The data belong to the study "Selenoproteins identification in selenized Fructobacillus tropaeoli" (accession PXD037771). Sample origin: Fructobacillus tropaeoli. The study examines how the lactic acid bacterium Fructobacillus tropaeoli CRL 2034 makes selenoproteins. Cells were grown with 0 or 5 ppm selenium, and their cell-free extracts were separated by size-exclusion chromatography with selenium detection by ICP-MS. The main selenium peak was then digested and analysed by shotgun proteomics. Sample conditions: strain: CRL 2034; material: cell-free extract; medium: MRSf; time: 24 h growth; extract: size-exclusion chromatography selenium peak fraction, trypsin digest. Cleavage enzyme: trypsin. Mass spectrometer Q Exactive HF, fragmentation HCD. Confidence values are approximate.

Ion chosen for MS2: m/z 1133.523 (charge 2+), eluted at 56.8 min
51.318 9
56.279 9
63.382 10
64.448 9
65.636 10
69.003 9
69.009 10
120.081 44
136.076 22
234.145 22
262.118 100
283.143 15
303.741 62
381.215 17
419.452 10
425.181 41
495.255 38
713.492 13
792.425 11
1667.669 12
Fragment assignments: 234.145 -> y2, 381.215 -> y3, 495.255 -> y4, 792.425 -> y7, 262.118 -> b2, 425.181 -> b3, 120.081 -> F immonium, 136.076 -> Y immonium
Proposed peptides:
* FNYFTADSSAQQNPTVNFSK (probable, 90%)
Modifications: none
Formula: C101H144N26O34
Monoisotopic mass: 2265.0338 Da
Explained intensity: 62%